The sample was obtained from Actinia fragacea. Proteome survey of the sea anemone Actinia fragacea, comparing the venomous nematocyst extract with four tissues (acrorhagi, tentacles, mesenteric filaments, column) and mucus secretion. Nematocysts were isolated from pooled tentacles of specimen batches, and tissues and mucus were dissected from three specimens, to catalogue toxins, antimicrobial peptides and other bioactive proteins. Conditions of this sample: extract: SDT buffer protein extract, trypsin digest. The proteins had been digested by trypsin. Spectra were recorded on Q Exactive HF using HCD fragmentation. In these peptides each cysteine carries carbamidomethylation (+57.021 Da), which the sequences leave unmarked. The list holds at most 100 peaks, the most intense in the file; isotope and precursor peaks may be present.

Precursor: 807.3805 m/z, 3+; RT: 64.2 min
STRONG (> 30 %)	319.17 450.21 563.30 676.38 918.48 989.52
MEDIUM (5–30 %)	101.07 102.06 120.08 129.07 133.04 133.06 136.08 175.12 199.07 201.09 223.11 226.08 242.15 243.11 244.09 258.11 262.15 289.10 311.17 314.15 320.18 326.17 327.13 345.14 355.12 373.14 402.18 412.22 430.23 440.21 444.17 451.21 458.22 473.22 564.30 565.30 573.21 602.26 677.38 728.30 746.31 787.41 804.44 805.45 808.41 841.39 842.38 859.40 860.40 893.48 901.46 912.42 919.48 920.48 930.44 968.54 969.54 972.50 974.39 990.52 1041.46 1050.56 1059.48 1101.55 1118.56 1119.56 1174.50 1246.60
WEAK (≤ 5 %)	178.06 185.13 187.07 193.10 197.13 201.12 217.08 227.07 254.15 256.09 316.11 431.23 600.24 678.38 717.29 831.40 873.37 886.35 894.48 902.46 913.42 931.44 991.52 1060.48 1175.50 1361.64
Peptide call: AGESICQLAEDQEANQILMGSR
Confidence in the match: near certain, 99%
Elemental formula: C97H162N30O38S2; Explained intensity: 84%; Neutral mass: 2419.120 Da; Order not fixed by the main ion series: A1-G2, C6-Q7
Fragment annotation:
| m/z | ion |
|---|---|
| 563.30 | y5 |
| 676.38 | y6 |
| 319.17 | y3 |
| 450.21 | y4 |
| 918.48 | y8 |
| 989.52 | y9 |
| 804.44 | y7 |
| 564.30 | y5 iso1 |
| 919.48 | y8 iso1 |
| 677.38 | y6 iso1 |
| 990.52 | y9 iso1 |
| 1118.56 | y10 |
| 289.10 | int CQ |
| 175.12 | y1 |
| 244.09 | int DQ |
| 258.11 | b3 |
| 440.21 | b5-H2O |
| 101.07 | a2 |
| 859.40 | b8 |
| 327.13 | b4-H2O |
| 402.18 | int ICQ |
| 102.06 | immonium E |
| 930.44 | b9 |
| 373.14 | int EDQ |
| 805.45 | y7 iso1 |
| 746.31 | b7 |
| 430.23 | a5 |
| 345.14 | b4 |
| 1119.56 | y10 iso1 |
| 972.50 | y9-NH3 |
| 451.21 | y4 iso1 |
| 901.46 | y8-NH3 |
| 320.18 | y3 iso1 |
| 243.11 | int NQ |
| 841.39 | b8-H2O |
| 201.09 | int AE |
| 458.22 | b5 |
| 444.17 | int AEDQ |
| 787.41 | y7-NH3 |
| 912.42 | b9-H2O |
| 129.07 | b2 |
| 262.15 | y2 |
| 355.12 | int EDQ-H2O |
| 133.04 | immonium C(cam) |
| 1059.48 | b10 |
| 920.48 | y8 iso2 |
| 860.40 | b8 iso1 |
| 242.15 | int QL |
| 728.30 | b7-H2O |
| 199.07 | int ES-H2O |
| 565.30 | y5 iso2 |
| 1174.50 | b11 |
| 314.15 | int ANQ |
| 473.22 | int CQLA |
| 1041.46 | b10-H2O |
| 931.44 | b9 iso1 |
| 1060.48 | b10 iso1 |
| 217.08 | int ES |
| 1361.64 | y12 |
| 600.24 | b6-H2O |
| 913.42 | b9-H2O iso1 |
| 831.40 | a8 |
| 991.52 | y9 iso2 |
| 187.07 | int GE |
| 185.13 | int LA |
| 1175.50 | b11 iso1 |
| 678.38 | y6 iso2 |
| 201.12 | int SI |
| 431.23 | a5 iso1 |
| 316.11 | int AED |